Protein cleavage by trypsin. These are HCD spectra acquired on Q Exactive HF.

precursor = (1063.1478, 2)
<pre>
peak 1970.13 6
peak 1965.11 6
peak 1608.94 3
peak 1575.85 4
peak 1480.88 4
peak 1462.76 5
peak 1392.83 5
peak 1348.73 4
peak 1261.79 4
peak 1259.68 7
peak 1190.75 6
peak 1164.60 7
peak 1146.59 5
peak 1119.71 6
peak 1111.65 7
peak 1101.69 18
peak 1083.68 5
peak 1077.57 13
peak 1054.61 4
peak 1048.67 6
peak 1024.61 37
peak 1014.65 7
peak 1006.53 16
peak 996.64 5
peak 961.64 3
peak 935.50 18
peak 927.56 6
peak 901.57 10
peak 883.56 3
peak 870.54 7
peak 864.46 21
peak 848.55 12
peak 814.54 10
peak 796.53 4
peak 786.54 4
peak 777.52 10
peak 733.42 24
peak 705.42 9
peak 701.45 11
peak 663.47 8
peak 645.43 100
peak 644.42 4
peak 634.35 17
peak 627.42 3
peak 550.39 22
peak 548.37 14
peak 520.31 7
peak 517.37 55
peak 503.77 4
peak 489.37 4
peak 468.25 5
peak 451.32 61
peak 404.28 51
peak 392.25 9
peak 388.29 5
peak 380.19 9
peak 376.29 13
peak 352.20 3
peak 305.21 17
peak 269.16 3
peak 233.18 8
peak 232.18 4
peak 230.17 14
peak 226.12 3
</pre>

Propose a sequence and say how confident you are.
  [TMTpro]-VLPSISLSPGPQPPK[TMTpro] (near certain)

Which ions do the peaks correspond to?
226.12: internal PQ, 305.21: tag ion, 376.29: a1, 380.19: internal PGPQ, 404.28: b1, 451.32: y1, 489.37: a2, 517.37: b2, 548.37: y2, 627.42: y3-18, 645.43: y3, 701.45: b4, 786.54: a5, 796.53: b5-18, 814.54: b5, 870.54: y5, 883.56: b6-18, 901.57: b6, 927.56: y6, 996.64: b7-18, 1014.65: b7, 1024.61: y7, 1083.68: b8-18, 1101.69: b8, 1111.65: y8, 1480.88: b12, 1608.94: y13
Another precursor seems to contribute: [TMTpro]-SQNVMAAASIANIVK[TMTpro], charge 2, m/z 1063.13; its peaks: 520.31: b2, 550.39: y2, 634.35: b3, 663.47: y3, 733.42: b4, 777.52: y4, 848.55: y5, 864.46: b5, 935.50: b6, 961.64: y6, 1006.53: b7, 1048.67: y7, 1077.57: b8, 1119.71: y8, 1164.60: b9, 1190.75: y9, 1261.79: y10, 1348.73: b11, 1392.83: y11, 1462.76: b12, 1575.85: b13